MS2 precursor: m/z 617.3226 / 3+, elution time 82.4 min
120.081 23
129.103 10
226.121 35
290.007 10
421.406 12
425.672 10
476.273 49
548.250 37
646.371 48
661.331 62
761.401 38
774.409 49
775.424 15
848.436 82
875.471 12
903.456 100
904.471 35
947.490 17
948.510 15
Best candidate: RFDEILEVSDGIMVAR (99%)
Mods: none; Molecular formula: C80H132N22O26S; Theoretical neutral mass: 1848.9404 Da; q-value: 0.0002; Protein's organism: Homo sapiens
Peak labels: y4 476.273; y6 646.371; y7 761.401; y8 848.436; y9 947.490; b4 548.250; b5 661.331; b6 774.409; b7 903.456; immonium F 120.081

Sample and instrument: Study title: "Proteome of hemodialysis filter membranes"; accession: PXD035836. The specimen is from Homo sapiens. Sample details: material: hemodialysis membrane eluate; clinical group: end stage renal disease; treatment: hemodialysis; extract: chaotropic buffer elution; time: day 5; method: Orbitrap Exploris 480 with FAIMS. The proteins underwent trypsin digestion. Method used for fragmentation: HCD.